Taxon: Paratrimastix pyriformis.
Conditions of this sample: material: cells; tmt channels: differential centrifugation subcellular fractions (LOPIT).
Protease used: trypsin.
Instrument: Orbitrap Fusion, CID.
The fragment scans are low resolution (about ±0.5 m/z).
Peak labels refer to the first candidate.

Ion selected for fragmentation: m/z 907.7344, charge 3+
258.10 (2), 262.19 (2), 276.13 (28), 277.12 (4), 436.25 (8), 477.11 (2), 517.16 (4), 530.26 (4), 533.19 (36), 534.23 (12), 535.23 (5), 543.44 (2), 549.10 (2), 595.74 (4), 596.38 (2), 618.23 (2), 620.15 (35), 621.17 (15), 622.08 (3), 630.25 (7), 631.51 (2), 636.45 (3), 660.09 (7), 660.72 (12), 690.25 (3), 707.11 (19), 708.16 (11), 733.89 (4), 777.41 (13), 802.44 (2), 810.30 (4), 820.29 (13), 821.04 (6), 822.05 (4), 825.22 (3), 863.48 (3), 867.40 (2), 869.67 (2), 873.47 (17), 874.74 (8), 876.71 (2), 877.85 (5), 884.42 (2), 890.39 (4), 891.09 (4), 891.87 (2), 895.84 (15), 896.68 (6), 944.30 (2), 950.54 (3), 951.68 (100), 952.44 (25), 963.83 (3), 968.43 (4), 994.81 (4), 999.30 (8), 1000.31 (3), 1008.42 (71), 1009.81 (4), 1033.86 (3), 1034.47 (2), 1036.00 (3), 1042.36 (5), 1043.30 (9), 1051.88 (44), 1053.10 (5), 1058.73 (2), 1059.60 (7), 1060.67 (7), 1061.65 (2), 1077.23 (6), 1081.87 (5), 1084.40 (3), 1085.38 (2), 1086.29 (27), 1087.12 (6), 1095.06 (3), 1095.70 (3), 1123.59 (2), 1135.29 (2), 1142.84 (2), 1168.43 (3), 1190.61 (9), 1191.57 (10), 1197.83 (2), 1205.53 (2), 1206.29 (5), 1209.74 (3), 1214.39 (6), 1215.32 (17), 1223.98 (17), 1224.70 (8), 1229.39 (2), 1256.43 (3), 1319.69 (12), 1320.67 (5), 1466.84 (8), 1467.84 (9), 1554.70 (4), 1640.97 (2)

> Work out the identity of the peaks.
276.13: y2, 436.25: y3, 533.19: y4, 534.23: y4 isotope, 620.15: y5, 621.17: y5 isotope, 707.11: y6, 708.16: y6 isotope, 733.89: b10++, 777.41: b11++, 820.29: y7, 821.04: b12++, 873.47: b6, 951.68: b14++, 1008.42: b15++, 1051.88: b16++, 1059.60: b7, 1086.29: b17-H2O++, 1095.06: b17++, 1168.43: y10, 1190.61: b8, 1223.98: b19++, 1319.69: b9, 1320.67: b9 isotope, 1466.84: b10

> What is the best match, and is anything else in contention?
[+229.1629]-ASEIDQWMEFSSNFLSSPC[+57.0215]PC[+57.0215], 99%

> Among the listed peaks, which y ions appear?
y2, y3, y4, y5, y6, y7 and y10.

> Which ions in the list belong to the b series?
b6, b7, b8, b9, b10, b11, b12, b14, b15, b16, b17 and b19.

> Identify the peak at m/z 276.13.
It is y2 at m/z 276.13: the last 2 residues (PC), charge 1+.